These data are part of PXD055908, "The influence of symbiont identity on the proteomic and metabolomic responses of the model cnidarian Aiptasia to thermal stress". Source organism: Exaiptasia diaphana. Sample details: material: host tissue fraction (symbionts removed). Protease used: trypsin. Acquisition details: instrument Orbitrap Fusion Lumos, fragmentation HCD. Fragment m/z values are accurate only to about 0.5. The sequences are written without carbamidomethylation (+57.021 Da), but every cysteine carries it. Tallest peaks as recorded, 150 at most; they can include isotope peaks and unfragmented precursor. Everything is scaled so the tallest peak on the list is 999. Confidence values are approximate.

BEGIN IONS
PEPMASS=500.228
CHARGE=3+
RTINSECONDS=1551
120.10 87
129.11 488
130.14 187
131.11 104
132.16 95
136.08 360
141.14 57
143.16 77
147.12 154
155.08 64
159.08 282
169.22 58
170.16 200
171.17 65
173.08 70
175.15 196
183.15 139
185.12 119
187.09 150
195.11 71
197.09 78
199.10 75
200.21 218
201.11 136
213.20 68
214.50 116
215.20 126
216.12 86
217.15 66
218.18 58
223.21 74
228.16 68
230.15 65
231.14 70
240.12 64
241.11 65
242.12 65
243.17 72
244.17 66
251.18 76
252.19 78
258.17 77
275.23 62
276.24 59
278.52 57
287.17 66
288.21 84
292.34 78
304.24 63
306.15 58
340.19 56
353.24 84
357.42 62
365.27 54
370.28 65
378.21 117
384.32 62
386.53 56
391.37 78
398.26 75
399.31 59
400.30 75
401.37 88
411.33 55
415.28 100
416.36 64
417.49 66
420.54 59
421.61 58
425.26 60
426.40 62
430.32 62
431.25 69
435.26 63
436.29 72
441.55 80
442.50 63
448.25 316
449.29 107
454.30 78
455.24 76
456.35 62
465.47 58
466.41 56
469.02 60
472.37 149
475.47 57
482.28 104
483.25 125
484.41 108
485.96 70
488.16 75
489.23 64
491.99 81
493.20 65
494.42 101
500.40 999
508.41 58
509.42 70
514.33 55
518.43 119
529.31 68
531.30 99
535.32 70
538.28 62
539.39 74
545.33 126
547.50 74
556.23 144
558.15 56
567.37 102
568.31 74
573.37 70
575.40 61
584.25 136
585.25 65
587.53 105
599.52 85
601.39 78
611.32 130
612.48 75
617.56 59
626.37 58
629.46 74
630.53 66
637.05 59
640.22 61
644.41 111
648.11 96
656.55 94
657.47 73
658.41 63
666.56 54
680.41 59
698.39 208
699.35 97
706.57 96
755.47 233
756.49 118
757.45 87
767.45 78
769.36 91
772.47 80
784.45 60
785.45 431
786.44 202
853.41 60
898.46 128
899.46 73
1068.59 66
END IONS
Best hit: WYNHISSYGSER [0.99]
Formula: C67H91N19O21; Calculated monoisotopic mass: 1497.6637 Da; Bond coverage: 9 of 11; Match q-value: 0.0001; Species: Exaiptasia diaphana; Observed mass: 1497.662 Da; Order not shown by the fragments: W1-Y2, G9-S10
Fragment assignments: 136.08 immonium Y, 159.08 immonium W, 175.15 y1, 304.24 y2, 401.37 b6 2+, 448.25 y4, 449.29 y4 13C, 518.43 y9 2+, 575.40 y10 2+, 584.25 b4-NH3, 585.25 b4-NH3 13C, 611.32 y5, 698.39 y6, 699.35 y6 13C, 785.45 y7, 786.44 y7 13C, 898.46 y8, 899.46 y8 13C